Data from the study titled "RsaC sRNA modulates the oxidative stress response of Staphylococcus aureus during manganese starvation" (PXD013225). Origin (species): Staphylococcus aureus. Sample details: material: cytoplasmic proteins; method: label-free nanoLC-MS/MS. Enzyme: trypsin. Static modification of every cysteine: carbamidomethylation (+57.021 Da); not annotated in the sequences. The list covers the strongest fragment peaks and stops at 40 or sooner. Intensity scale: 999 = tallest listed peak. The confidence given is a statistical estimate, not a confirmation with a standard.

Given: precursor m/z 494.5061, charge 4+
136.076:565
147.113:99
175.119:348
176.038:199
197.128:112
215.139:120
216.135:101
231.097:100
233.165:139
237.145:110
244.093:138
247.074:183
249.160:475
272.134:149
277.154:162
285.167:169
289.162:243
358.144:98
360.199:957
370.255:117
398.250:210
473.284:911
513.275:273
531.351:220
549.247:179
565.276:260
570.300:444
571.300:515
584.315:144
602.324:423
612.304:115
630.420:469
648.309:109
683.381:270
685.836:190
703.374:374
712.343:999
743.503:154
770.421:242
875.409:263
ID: RQIN(+0.98)GLSKNEMTELANR
ID confidence: confident
Modifications: deamidation on N4; Molecular formula: C80H139N27O29S; Calculated monoisotopic mass: 1973.9953 Da; Matched intensity: 55%; Bond coverage: 13 of 16; Residues the ladder does not order: R1-Q2, K8-E10
Marked peaks:
175.119 y1
216.135 internal SK
231.097 internal TE
237.145 y4++
244.093 internal NE
272.134 y2-NH3
285.167 b2
289.162 y2
360.199 y3
370.255 a3
398.250 b3
473.284 y4
513.275 b4
570.300 b5
571.300 b10++
584.315 y5-H2O
602.324 y5
683.381 b6
703.374 y6
770.421 b7